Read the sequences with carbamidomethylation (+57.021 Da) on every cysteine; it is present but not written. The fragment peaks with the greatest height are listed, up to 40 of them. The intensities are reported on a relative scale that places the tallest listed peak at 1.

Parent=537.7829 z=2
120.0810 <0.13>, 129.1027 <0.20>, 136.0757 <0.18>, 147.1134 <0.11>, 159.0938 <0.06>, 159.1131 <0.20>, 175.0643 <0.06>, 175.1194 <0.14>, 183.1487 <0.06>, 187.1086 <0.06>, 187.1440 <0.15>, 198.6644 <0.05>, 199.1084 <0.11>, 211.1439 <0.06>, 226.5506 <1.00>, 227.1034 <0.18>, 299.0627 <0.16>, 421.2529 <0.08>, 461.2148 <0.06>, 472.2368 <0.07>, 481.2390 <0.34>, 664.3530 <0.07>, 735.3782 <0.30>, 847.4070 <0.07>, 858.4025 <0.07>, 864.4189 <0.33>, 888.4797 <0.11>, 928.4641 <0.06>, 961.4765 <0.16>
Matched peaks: 120.0810 = immonium F; 175.1194 = y1; 183.1487 = a2; 211.1439 = b2; 421.2529 = y3; 472.2368 = y8-H2O++; 481.2390 = y8++; 664.3530 = y5; 735.3782 = y6; 847.4070 = y7-NH3; 864.4189 = y7; 961.4765 = y8
Peptide call: LPEAQDVFR
Posterior probability: 99%
Could also be: -
Modifications: none
Elemental formula: C48H75N13O15
Theoretical neutral mass: 1073.5506 Da
Precursor error: +0.6 ppm
Order not fixed by the main ion series: Q5-D6, V7-F8

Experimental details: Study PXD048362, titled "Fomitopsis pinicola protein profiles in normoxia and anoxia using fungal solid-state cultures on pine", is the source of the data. The sample was prepared from Fomitopsis pinicola. The proteins were cleaved with trypsin. Spectrometer: Orbitrap Exploris 480.